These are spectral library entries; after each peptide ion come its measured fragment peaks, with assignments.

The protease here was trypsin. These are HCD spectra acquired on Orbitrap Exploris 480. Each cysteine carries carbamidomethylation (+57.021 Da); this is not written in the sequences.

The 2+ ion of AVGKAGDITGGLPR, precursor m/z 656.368
129.102/760
130.086/125
136.076/217
143.118/256 (a2+)
147.113/281
154.050/144
171.113/138 (b2+)
173.128/190
175.119/88 (y1+)
185.165/839
186.123/662
200.037/78
201.123/115
203.121/95
213.160/314
235.074/298
260.197/206
272.172/85 (y2+)
284.160/159
356.229/78 (b4+)
397.245/74
398.138/74
409.256/81 (b5-H2O+)
427.266/184 (b5+)
465.752/85
499.298/83 (y5+)
542.810/167 (y11++)
564.600/93
571.319/583 (y12++)
578.801/999
599.316/77 (b7+)
600.348/178 (y6+)
620.853/117 (y13++)
636.320/70
638.853/93
647.370/75 (prec-H2O++)
674.399/78
679.830/270
713.429/208 (y7+)
761.362/627
802.451/176
802.877/72
821.399/91
828.461/104 (y8+)
834.881/148
846.396/550
869.404/74
878.396/681
885.478/662 (y9+)
892.419/90
897.402/145
902.940/75
915.536/197
922.487/124
934.940/103
936.440/88
956.515/989 (y10+)
1028.636/101
1035.523/75
1083.525/87
1110.490/85
1141.632/255 (y12+)
1156.594/366
1358.660/72
Reliability: probable, 90%

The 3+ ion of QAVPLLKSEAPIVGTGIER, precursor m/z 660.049
101.071/106 (a1+)
120.081/164
129.102/383
136.076/135
143.118/129
147.113/144
155.081/141
172.108/244 (a2+)
175.119/162 (y1+)
182.092/265 (b2-H2O+)
183.149/375 (internal PL-CO)
186.087/167
199.180/163
200.103/591 (b2+)
200.138/213
201.124/171
211.144/380 (internal PL)
228.134/167
229.117/90
234.145/108
242.185/110 (internal LK)
244.093/185
281.161/265 (b3-H2O+)
282.142/157 (b3-NH3+)
299.171/661 (b3+)
324.228/150 (internal PLL)
329.181/173 (internal GTGI)
357.172/90
418.747/90
452.325/102 (internal PLLK)
471.273/208 (y9++)
474.267/142 (y4+)
482.777/143
531.778/181
567.830/159 (b11++)
575.314/160 (y5+)
604.386/105 (b6-H2O+)
632.336/999 (y6+)
647.334/147
654.381/231 (prec-NH3+++)
678.876/92 (y13++)
679.379/93 (y13++ iso1)
731.405/837 (y7+)
739.435/348
760.422/192
817.478/265
840.488/530 (y16++)
840.989/778 (y16++ iso1)
844.490/174 (y8+)
890.522/145
923.499/94
941.542/718 (y9+)
949.559/157
964.545/474
1012.579/172 (y10+)
1020.575/182 (b10-NH3+)
1037.577/112
1062.548/113
1093.553/188
1094.556/366
1141.623/100 (y11+)
1228.656/297 (y12+)
1229.656/301 (y12+ iso1)
1356.750/90 (y13+)
Reliability: confident, 99%

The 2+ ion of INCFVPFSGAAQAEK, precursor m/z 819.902
111.724/45
120.081/50 (immonium F)
129.102/91 (y1-H2O+)
133.043/47 (immonium C(cam))
136.075/83
147.113/50 (y1+)
169.133/29
226.118/38
228.134/63 (b2+)
234.144/54
235.144/109
244.129/31
263.139/79
275.081/57 (internal NC)
280.110/41 (internal CF-CO)
297.155/53
308.106/80 (internal CF)
331.143/36
334.126/37
386.240/35
388.165/162 (b3+)
399.201/28
405.172/29
407.175/78 (internal CFV)
414.236/32
416.241/37
422.147/95 (internal NCF)
427.197/31
444.224/79
475.249/27 (y4+)
507.238/35 (a4+)
521.217/98 (internal NCFV)
535.233/64 (b4+)
546.288/46 (y5+)
590.239/52
606.308/29 (a5+)
634.299/45 (b5+)
659.315/33
674.346/37 (y7+)
675.334/33
689.355/59
703.328/47
706.320/39
730.353/31
761.378/54 (y8+)
787.459/30
788.463/38
810.934/27
859.394/41
903.418/40
908.446/28 (y9+)
976.541/43
987.494/30 (y10-H2O+)
1005.500/999 (y10+)
1048.474/29
1098.004/31
1104.569/121 (y11+)
1123.607/47
1180.569/36
1223.660/38
1224.656/116
1251.635/63 (y12+)
1394.760/46
1411.669/36 (y13+)
Reliability: confident, 99%

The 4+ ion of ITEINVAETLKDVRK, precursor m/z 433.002
102.055/118 (immonium E)
120.081/656
129.102/498 (y1-H2O+)
130.086/104 (y1-NH3+)
136.076/924
143.118/221
144.081/100
147.113/289 (y1+)
157.133/208
166.061/82
171.113/99
175.119/106
185.131/159
185.165/906
187.144/360 (a2+)
197.129/138 (b2-H2O+)
203.103/83
213.160/440
215.139/318 (b2+)
218.150/82
221.128/138
231.096/96
244.165/103
249.160/324
270.145/103
274.187/100
277.154/116
319.139/83
326.172/109 (b3-H2O+)
344.184/90 (b3+)
373.208/116
374.206/88
402.285/158 (y3+)
430.272/151 (y7++)
480.330/114
485.787/85 (y8-H2O++)
494.793/175 (y8++)
503.281/90
517.312/81 (y4+)
530.311/365 (y9++)
543.812/126
555.259/261
579.847/89 (y10++)
586.391/171
587.396/343
590.330/240
614.324/177
616.366/253
636.370/129
645.404/105 (y5+)
651.346/353
654.328/999
679.343/183
680.343/250
689.387/125
694.379/135
700.497/93
717.414/134
718.392/97
721.362/85
750.378/227
751.385/398
753.394/183
788.451/105
Reliability: confident, 99%

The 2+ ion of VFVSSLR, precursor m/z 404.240
104.053/50
110.071/326
115.086/46
120.081/887 (immonium F)
129.102/229
130.086/108
136.076/201
143.118/173
147.113/244
158.092/45 (y1-NH3+)
171.113/63
171.149/175
173.128/40 (internal SL-CO)
175.119/189 (y1+)
185.165/334
187.145/58
197.128/39
199.144/47
199.179/36
201.124/76 (internal SL)
207.113/141
213.160/78
215.138/38
219.149/694 (a2+)
229.120/48
230.128/48
233.164/39
247.144/317 (b2+)
258.123/70
260.112/49
260.196/66
262.140/141
263.652/97
288.201/49 (y2+)
295.651/38
351.669/193
361.253/55
375.231/42 (y3+)
375.699/55
379.209/97
393.180/40
408.210/36
425.204/54
443.729/39
462.267/457 (y4+)
494.234/47
499.243/59
505.210/66
508.244/45
508.312/53
524.274/52
546.288/39
557.783/40
561.335/999 (y5+)
565.274/126
593.289/50
594.299/137
595.307/277
613.332/54
637.355/62
644.369/42
693.368/97
702.332/139
708.404/427 (y6+)
Reliability: confident, 99%